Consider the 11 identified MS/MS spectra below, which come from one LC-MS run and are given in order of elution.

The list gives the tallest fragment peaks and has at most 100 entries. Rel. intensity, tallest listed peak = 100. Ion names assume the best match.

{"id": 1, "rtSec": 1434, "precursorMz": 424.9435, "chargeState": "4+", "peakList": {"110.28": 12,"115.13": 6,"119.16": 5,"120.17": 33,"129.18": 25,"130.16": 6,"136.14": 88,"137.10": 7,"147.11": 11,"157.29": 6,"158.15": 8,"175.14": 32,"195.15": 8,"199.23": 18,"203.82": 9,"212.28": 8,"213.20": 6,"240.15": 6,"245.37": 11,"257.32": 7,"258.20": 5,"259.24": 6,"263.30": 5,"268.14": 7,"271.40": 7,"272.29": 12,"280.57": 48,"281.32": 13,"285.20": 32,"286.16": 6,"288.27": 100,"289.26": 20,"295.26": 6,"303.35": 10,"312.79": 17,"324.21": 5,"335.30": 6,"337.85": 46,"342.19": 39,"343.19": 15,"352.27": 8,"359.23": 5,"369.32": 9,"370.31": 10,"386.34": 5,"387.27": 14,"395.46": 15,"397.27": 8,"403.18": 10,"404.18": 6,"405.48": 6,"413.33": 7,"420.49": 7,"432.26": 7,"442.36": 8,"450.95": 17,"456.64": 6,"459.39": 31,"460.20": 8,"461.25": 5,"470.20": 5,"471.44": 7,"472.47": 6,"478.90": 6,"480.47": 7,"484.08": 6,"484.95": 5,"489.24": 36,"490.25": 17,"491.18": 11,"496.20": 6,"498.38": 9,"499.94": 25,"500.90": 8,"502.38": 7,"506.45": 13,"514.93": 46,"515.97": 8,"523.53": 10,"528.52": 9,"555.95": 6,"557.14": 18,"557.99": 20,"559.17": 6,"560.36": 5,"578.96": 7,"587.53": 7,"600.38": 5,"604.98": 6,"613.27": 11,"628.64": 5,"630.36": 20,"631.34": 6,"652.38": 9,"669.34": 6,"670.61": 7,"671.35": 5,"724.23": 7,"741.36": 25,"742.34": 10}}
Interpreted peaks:
120.17	imm(F)
136.14	imm(Y)
158.15	y(1)-NH3
175.14	y(1)
245.37	b(4)++
285.20	b(2)
288.27	y(2)
324.21	b(3)-H2O
337.85	y(5)++
342.19	b(3)
395.46	y(6)++
403.18	y(3)
459.39	y(7)++
489.24	b(4)
523.53	y(8)++
652.38	b(5)
Interpretation: FHGM[Oxidation]YQQDDRDIR (firm, 99%)
Modifications: oxidation on M4

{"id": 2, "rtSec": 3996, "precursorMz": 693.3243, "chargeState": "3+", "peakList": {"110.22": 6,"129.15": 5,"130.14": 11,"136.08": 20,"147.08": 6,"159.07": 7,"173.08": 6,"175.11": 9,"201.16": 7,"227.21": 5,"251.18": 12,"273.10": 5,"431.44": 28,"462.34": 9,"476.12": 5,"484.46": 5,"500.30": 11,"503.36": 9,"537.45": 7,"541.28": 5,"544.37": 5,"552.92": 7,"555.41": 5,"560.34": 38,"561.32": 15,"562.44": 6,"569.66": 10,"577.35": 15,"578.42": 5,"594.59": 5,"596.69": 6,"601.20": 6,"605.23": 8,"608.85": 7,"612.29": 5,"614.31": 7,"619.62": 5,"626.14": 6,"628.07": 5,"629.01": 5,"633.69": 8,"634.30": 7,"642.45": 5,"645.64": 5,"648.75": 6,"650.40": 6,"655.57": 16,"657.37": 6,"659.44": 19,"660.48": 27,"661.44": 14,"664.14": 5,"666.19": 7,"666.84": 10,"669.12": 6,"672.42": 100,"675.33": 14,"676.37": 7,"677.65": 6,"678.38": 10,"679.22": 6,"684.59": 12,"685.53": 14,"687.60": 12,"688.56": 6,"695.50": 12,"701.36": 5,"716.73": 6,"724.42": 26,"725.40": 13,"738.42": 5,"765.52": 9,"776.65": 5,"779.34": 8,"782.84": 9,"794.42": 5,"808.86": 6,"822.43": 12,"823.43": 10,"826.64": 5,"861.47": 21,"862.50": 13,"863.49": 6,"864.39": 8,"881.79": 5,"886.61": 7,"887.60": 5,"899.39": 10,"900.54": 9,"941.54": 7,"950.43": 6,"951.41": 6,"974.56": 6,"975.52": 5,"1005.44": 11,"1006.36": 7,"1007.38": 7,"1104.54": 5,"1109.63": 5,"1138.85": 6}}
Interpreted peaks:
110.22	imm(H)
175.11	y(1) or a(2)
431.44	y(7)++
462.34	y(4)
503.36	b(9)++
537.45	y(9)++
552.92	b(10)++
560.34	y(5)-NH3
561.32	y(5)-NH3 iso1
577.35	y(5)
578.42	y(5) iso1
678.38	b(6)
687.60	prec-H2O+++
724.42	y(6)
725.40	y(6) iso1
779.34	b(7)
861.47	y(7)
862.50	y(7) iso1
974.56	y(8)
1005.44	b(9)
1006.36	b(9) iso1
1104.54	b(10)
Interpretation: DSM[Oxidation]RGDTPEVLHFDISSR (firm, 99%)
Modifications: oxidation on M3

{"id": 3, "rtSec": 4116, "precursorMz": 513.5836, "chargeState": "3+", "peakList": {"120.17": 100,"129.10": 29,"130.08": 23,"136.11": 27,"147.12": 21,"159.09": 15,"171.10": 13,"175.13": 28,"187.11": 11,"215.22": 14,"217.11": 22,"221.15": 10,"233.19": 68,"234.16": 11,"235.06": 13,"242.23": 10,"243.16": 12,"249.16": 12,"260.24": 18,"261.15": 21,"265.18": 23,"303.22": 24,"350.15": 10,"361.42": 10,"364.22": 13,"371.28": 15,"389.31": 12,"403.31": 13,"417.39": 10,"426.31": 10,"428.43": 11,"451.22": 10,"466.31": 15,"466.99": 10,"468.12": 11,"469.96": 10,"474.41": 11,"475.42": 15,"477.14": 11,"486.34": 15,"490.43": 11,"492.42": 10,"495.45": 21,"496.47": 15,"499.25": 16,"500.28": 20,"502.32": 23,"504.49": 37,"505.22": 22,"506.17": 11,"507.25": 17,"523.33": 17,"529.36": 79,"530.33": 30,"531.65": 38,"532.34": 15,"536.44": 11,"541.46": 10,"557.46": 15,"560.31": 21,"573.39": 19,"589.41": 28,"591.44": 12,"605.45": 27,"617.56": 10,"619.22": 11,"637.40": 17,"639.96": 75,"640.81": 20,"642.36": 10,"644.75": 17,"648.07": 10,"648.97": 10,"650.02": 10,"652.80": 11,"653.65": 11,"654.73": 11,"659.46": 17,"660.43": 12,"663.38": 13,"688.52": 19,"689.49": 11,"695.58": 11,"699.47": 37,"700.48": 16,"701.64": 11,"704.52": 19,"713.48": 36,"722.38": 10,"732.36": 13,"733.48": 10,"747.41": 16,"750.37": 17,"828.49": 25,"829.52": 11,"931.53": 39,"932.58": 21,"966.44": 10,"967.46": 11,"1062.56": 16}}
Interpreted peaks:
120.17	imm(F)
175.13	y(1)
233.19	a(2)
243.16	b(2)-H2O
261.15	b(2)
303.22	y(2)
350.15	y(6)++
466.31	y(8)++
529.36	y(4)
530.33	y(4) iso1
531.65	y(9)++
589.41	y(10)++
639.96	y(11)++
642.36	y(5)
699.47	y(6)
700.48	y(6) iso1
713.48	y(12)++
828.49	y(7)
829.52	y(7) iso1
931.53	y(8)
932.58	y(8) iso1
1062.56	y(9)
Interpretation: LFTDMCEGLPEKR (good, 90%)

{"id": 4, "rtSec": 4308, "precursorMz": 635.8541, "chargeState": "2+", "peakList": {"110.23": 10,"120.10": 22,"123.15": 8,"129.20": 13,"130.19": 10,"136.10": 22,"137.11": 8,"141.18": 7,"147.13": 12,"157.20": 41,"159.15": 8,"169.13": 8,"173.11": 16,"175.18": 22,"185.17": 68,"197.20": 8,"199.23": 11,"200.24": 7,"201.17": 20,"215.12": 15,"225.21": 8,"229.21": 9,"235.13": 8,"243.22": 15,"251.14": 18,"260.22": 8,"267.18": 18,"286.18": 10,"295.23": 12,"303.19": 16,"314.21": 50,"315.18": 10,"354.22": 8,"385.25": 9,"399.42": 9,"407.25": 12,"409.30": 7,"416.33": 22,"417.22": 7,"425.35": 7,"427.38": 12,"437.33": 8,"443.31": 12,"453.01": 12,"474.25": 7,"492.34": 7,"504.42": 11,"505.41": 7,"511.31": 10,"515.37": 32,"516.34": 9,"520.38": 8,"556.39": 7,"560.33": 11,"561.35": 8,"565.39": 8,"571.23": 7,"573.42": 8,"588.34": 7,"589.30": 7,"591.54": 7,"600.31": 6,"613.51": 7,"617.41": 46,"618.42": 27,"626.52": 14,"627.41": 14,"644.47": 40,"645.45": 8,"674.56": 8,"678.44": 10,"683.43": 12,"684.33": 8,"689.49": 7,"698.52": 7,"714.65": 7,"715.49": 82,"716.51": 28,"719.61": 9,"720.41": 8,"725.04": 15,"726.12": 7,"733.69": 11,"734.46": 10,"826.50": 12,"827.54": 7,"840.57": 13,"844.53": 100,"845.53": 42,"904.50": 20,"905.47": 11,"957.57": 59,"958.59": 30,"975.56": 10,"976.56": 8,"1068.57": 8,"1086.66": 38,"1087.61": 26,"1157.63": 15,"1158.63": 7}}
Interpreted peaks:
157.20	a(2)
175.18	y(1)
185.17	b(2)
286.18	a(3) or y(2)-NH3
303.19	y(2)
314.21	b(3)
409.30	b(4)-H2O
416.33	y(3)
417.22	y(3) iso1
427.38	b(4)
515.37	y(4)
516.34	y(4) iso1
556.39	b(5)
644.47	y(5)
645.45	y(5) iso1
698.52	y(6)-NH3
715.49	y(6)
716.51	y(6) iso1
826.50	y(7)-H2O
844.53	y(7)
845.53	y(7) iso1
957.57	y(8)
958.59	y(8) iso1
1086.66	y(9)
1087.61	y(9) iso1
1157.63	y(10)
1158.63	y(10) iso1
Interpretation: LAELEAEVLQR (firm, 99%)
Modifications: none

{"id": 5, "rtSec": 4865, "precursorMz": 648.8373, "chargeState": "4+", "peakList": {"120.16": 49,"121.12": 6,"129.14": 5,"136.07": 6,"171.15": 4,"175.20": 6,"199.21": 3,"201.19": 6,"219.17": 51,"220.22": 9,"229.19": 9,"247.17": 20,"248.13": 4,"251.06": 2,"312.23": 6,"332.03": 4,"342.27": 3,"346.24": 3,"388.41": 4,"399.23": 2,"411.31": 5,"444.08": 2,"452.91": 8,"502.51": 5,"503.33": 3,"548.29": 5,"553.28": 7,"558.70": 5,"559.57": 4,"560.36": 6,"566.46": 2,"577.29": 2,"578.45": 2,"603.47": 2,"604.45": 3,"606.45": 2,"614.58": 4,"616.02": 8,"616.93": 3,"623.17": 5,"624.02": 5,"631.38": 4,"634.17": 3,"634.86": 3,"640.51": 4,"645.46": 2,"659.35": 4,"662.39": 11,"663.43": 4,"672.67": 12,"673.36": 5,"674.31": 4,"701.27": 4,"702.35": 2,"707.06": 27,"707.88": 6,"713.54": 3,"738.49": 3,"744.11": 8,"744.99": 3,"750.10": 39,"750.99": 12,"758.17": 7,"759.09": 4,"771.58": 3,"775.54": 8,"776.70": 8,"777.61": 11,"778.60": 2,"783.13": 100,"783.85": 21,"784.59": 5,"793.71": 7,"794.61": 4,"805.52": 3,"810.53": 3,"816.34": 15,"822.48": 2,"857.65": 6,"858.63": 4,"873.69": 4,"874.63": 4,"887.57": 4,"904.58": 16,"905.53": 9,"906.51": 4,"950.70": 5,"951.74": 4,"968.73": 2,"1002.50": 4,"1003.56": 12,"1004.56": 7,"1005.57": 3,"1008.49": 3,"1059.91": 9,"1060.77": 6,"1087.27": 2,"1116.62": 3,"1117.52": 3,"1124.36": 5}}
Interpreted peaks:
120.16	imm(F)
175.20	y(1)
219.17	a(2)
229.19	b(2)-H2O
247.17	b(2)
312.23	y(2)
346.24	b(3)
411.31	y(3)
548.29	y(4)
662.39	y(5)
663.43	y(5) iso1
672.67	y(18)+++ or y(11)++
707.06	y(19)+++
750.10	y(20)+++
775.54	y(6)
783.13	y(21)+++
904.58	y(7)
905.53	y(7) iso1
1003.56	y(8)
1004.56	y(8) iso1
1059.91	y(19)++
1116.62	y(9)
Interpretation: FVVECDGEKAGLVELVEINHVHR (good, 90%)

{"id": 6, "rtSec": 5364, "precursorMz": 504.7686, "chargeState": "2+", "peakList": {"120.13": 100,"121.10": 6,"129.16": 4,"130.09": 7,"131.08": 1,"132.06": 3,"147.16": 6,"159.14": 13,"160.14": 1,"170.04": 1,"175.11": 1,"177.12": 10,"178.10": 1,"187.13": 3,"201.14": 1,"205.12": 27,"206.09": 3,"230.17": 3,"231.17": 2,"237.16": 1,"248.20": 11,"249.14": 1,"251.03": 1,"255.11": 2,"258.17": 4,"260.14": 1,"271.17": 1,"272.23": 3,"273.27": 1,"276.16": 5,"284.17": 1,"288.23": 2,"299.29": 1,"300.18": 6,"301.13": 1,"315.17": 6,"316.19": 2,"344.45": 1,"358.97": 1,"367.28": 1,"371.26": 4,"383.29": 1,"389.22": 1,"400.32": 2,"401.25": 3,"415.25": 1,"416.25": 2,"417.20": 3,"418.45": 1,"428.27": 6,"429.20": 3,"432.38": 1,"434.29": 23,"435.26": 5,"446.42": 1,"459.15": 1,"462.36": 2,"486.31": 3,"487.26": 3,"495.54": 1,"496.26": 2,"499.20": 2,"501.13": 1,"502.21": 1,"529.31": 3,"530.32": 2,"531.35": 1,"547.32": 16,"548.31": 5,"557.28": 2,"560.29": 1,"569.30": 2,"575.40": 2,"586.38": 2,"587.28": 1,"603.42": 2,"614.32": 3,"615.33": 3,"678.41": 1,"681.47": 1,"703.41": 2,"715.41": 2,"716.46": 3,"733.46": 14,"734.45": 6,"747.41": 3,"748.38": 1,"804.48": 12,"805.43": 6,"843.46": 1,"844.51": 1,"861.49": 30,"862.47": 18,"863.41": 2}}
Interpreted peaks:
129.16	y(1)-H2O
130.09	y(1)-NH3
147.16	y(1)
159.14	imm(W)
177.12	a(2)
187.13	b(2)-H2O
205.12	b(2)
230.17	y(2)-H2O
248.20	y(2) or a(3)
258.17	b(3)-H2O
276.16	b(3)
417.20	y(3)-NH3
434.29	y(3)
435.26	y(3) iso1
529.31	y(4)-H2O
547.32	y(4)
548.31	y(4) iso1
715.41	y(5)-H2O
716.46	y(5)-NH3
733.46	y(5)
734.45	y(5) iso1
804.48	y(6)
805.43	y(6) iso1
861.49	y(7)
862.47	b(7)
863.41	b(7) iso1
Interpretation: FGAWLWTK (firm, 99%)
Modifications: none

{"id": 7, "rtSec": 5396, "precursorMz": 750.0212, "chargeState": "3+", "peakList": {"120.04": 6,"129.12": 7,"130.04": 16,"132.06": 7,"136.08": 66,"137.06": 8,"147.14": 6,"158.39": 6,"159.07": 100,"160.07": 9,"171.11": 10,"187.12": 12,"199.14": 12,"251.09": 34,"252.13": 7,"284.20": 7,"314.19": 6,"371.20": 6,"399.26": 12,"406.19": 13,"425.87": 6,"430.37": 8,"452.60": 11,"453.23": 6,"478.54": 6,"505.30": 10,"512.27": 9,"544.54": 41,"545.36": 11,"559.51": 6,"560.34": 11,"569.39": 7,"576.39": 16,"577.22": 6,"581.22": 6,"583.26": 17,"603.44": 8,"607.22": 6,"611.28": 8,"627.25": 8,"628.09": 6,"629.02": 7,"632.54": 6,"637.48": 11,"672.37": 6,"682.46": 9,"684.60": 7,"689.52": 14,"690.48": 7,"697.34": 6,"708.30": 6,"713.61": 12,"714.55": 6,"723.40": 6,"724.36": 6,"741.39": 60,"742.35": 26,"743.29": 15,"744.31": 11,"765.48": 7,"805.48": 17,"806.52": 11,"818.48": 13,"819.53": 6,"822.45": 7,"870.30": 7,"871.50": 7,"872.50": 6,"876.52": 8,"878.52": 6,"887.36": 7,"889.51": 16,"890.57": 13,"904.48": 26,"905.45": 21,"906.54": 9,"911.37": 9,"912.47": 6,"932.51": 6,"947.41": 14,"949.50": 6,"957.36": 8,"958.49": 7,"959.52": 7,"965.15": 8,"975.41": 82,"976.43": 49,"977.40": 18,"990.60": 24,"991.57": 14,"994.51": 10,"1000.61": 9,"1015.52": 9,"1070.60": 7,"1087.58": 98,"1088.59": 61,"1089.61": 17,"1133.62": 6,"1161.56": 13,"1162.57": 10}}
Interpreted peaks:
129.12	y(1)-H2O
136.08	imm(Y)
147.14	y(1)
159.07	imm(W)
251.09	b(2)
314.19	b(6)++
371.20	b(7)++
406.19	y(4)
505.30	y(5)
544.54	y(11)++
576.39	y(6)
577.22	y(6) iso1
581.22	b(10)++
627.25	b(6)
637.48	y(12)++
689.52	y(7)
690.48	y(7) iso1
723.40	b(7)-H2O
741.39	b(7)
742.35	b(7) iso1
818.48	y(8)
819.53	y(8) iso1
887.36	b(8)-NH3
889.51	y(9)
904.48	b(8)
947.41	a(9)
957.36	b(9)-H2O
975.41	b(9)
976.43	b(9) iso1
990.60	y(10)
991.57	y(10) iso1
1070.60	y(11)-NH3
1087.58	y(11)
1088.59	y(11) iso1
1161.56	b(10)
1162.57	b(10) iso1
Interpretation: HLCGDTNYAWPTAEIAVMGAK (good, 90%)

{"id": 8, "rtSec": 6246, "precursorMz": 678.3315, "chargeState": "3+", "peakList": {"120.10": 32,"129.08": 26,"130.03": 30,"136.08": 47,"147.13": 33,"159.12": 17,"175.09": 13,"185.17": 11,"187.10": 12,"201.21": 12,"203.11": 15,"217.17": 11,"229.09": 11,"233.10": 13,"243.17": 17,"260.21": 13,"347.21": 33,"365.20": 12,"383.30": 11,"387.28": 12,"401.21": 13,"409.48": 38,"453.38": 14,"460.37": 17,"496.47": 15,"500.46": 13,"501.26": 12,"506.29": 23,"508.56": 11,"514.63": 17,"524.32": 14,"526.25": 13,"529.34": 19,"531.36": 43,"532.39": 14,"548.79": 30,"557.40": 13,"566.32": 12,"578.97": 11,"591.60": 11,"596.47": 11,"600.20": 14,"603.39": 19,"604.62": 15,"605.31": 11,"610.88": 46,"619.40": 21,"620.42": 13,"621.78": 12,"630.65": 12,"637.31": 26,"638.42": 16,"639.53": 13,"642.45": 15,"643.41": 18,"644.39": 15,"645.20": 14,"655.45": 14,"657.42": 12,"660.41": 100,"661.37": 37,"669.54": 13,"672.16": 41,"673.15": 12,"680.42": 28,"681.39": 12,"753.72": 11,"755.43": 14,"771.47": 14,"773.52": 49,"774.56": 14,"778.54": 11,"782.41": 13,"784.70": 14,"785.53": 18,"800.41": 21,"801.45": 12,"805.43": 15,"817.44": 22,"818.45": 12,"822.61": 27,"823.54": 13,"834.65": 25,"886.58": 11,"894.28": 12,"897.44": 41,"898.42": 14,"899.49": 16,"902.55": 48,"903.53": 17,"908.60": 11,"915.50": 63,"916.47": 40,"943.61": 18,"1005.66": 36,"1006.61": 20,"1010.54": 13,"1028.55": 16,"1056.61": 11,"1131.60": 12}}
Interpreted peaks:
129.08	y(1)-H2O
136.08	imm(Y)
147.13	y(1)
243.17	y(2)-NH3
260.21	y(2)
347.21	y(3)
387.28	y(7)++ or b(3)
460.37	y(4)
524.32	b(4)
531.36	y(5)
532.39	y(5) iso1
566.32	b(9)++
637.31	b(5)
642.45	y(6)-H2O
643.41	y(6)-NH3
660.41	y(6)
661.37	y(6) iso1
773.52	y(7)
774.56	y(7) iso1
782.41	b(6)-H2O
800.41	b(6)
801.45	b(6) iso1
902.55	y(8)
903.53	y(8) iso1
915.50	b(7)
916.47	b(7) iso1
1005.66	y(9)
1006.61	y(9) iso1
1028.55	b(8)
Interpretation: EEQHLYDLCELEALSLK (good, 90%)

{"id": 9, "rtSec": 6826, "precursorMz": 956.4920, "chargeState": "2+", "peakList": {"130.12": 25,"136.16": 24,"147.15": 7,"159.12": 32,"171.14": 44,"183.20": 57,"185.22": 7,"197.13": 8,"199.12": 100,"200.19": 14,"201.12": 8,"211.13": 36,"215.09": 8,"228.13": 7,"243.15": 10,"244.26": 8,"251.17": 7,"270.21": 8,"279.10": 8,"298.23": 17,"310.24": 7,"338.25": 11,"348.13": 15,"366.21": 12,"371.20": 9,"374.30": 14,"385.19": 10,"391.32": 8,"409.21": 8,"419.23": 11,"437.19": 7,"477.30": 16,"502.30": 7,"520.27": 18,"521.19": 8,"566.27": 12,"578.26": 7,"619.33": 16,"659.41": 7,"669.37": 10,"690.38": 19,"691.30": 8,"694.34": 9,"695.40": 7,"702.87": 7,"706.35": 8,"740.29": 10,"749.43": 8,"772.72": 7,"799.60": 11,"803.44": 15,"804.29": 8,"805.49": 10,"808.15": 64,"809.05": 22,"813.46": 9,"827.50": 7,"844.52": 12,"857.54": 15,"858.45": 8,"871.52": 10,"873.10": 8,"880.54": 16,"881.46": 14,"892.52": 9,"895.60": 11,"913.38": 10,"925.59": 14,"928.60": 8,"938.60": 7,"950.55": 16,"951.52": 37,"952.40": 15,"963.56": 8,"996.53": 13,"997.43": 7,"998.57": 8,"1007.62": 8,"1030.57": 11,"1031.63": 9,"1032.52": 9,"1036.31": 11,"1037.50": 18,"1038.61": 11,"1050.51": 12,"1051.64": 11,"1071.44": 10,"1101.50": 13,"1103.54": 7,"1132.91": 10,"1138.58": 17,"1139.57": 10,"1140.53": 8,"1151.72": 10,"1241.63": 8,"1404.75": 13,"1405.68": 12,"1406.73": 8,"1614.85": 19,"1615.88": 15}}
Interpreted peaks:
130.12	y(1)-NH3
136.16	imm(Y)
147.15	y(1)
171.14	a(2)
199.12	b(2)
270.21	a(3)
298.23	b(3)
391.32	y(3)
502.30	y(4)-H2O
520.27	y(4)
521.19	y(4) iso1
619.33	y(5)
690.38	y(6)
691.30	y(6) iso1
702.87	y(12)++
803.44	y(7)
804.29	y(7) iso1
808.15	y(14)++
857.54	y(15)++ or b(8)-H2O
950.55	y(8)
1037.50	y(9)
1038.61	y(9) iso1
1138.58	y(10)
1139.57	y(10) iso1
1241.63	y(11)
1404.75	y(12)
1405.68	y(12) iso1
1614.85	y(14)
1615.88	y(14) iso1
Interpretation: VVVPIYCTSFLAVEEDK (good, 90%)

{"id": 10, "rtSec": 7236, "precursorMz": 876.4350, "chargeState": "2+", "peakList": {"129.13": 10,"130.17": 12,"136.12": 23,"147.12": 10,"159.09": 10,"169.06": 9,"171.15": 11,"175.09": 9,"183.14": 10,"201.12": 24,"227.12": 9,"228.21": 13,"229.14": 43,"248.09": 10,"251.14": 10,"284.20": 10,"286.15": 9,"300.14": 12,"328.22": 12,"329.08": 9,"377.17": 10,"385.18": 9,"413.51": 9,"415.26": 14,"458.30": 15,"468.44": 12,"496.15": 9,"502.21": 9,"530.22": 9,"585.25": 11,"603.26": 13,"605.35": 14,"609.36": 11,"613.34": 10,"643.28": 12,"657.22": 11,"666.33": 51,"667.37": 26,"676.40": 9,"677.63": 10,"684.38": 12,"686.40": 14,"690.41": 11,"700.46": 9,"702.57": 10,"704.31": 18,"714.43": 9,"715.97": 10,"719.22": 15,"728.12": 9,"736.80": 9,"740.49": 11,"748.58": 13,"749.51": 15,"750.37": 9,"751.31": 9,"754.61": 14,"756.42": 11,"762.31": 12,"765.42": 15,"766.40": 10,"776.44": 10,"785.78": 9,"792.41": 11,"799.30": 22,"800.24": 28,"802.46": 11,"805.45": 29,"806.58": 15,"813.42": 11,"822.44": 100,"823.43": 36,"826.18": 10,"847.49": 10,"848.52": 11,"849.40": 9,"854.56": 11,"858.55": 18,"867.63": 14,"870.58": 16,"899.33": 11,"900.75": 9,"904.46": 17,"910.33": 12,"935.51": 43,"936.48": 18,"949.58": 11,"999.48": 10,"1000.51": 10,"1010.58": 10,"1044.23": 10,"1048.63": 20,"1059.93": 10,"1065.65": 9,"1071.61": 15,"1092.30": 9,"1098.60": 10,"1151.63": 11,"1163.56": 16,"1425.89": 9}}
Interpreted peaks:
136.12	imm(Y)
175.09	y(1)
201.12	a(2)
228.21	y(2)-H2O
229.14	b(2)
300.14	a(3)
328.22	b(3)
415.26	b(4)
458.30	a(5)
609.36	y(5)
666.33	y(6)
667.37	y(6) iso1
676.40	a(7)
686.40	b(7)-H2O
704.31	b(7)
765.42	y(7)
805.45	y(8)-NH3
806.58	y(8)-NH3 iso1
822.44	y(8)
823.43	y(8) iso1
867.63	prec-H2O++
935.51	y(9)
936.48	y(9) iso1
1048.63	y(10)
1163.56	y(11)
Interpretation: DLVSACDLLGVGAEYAR (good, 90%)

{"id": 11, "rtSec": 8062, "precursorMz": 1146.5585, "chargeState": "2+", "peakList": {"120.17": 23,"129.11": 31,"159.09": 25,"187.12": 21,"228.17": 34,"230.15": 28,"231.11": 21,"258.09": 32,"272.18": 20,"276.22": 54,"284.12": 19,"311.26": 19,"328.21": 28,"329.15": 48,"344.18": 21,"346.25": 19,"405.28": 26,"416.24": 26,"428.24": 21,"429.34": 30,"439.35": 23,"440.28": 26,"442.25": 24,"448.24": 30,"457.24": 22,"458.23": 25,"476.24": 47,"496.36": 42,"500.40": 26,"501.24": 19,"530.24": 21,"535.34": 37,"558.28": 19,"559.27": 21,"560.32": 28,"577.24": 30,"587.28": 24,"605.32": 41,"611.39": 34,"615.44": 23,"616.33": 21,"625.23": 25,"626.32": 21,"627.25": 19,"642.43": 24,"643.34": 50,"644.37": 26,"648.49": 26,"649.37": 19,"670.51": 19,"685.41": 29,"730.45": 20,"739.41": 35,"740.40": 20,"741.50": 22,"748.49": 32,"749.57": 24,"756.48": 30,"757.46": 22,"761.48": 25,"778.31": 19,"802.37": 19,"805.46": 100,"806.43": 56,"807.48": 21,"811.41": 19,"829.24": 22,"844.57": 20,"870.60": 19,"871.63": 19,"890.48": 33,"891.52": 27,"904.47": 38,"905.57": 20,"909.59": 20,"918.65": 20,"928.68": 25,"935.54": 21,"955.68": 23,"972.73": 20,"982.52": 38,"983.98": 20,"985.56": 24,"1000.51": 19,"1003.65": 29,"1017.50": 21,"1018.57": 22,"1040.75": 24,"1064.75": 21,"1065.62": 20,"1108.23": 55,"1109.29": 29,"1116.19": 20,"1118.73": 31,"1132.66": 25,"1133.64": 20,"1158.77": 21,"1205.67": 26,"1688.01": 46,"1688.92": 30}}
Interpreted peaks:
120.17	imm(F)
129.11	b(2)
230.15	a(3)
258.09	b(3)
276.22	y(2)
405.28	b(4)
448.24	y(4)
458.23	b(5)-H2O
476.24	b(5)
535.34	y(5)
577.24	a(6)
587.28	b(6)-H2O
605.32	b(6)
648.49	y(6)
739.41	y(13)++
761.48	y(7)
844.57	y(15)++
890.48	y(8)
985.56	y(9)-H2O
1003.65	y(9)
1132.66	y(10)
1133.64	y(10) iso1
1688.01	y(15)
1688.92	y(15) iso1
Interpretation: AGEFAEPICELELELLSGDTR (good, 90%)

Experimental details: Proteolysis was carried out with trypsin. Acquisition details: instrument Orbitrap Fusion, fragmentation HCD. Fragments were measured at unit resolution, so match them within 0.5 m/z.